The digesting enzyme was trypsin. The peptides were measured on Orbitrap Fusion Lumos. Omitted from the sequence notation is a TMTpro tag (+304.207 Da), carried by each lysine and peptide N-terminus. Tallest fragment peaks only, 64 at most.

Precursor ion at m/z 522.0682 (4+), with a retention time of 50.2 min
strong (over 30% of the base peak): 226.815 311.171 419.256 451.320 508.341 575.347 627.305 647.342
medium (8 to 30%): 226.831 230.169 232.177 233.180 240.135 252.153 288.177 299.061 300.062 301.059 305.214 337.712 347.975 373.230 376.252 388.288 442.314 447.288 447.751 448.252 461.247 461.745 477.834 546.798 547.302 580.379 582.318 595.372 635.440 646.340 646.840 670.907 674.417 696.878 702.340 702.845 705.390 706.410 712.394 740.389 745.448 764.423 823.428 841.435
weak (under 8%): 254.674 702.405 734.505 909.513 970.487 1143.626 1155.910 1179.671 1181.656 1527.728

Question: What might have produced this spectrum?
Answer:
1. AAQVAAEDAAKK (99%)

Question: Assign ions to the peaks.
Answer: 451.320: y1; 442.314: y2++; 477.834: y3++; 670.907: y7++; 376.252: b1; 447.288: b2; 575.347: b3; 674.417: b4; 745.448: b5; 305.214: whole tag